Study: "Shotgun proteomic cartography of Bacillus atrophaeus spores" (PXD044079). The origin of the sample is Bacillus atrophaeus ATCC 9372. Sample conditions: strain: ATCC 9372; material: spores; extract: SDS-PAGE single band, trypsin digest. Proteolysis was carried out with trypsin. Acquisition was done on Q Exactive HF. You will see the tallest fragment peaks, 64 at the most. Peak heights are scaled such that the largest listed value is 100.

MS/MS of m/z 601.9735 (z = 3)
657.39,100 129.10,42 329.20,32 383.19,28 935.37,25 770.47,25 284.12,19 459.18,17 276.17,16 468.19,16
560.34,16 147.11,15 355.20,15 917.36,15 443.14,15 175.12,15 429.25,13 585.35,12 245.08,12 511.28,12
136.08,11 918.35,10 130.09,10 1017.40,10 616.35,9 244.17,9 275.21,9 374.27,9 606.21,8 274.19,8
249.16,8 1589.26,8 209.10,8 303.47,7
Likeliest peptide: (pyro)-QSDEYKNSVLPADVKK
Match confidence: confident
PTMs: cyclisation to pyroglutamate on the N-terminus
Calculated monoisotopic mass: 1802.9050 Da
Mass error: -3.5 ppm
Intensity explained: 78%
From protein: Transketolase (BATR1942_06975, A0ABM5LWU4)
Location: 594-609
Species: Bacillus atrophaeus
Observed mass: 1802.899 Da
Order not fixed by the main ion series: Q1-E4, K6-S8, A12-D13
Fragment matches: y1-H2O (129.10), y1-NH3 (130.09), imm(Y) (136.08), y1 (147.11), int(DE) (245.08), y2 (275.21), int(PAD) (284.12), y6++ (329.20), y3 (374.27), int(PADV) (383.19), int(KNSV) (429.25), b4 (443.14), b8-H2O++ (459.18), b8++ (468.19), y5 (560.34), b5 (606.21), y6 (657.39), y7 (770.47), b8-H2O (917.36), b8-NH3 (918.35), b8 (935.37), b9-NH3 (1017.40)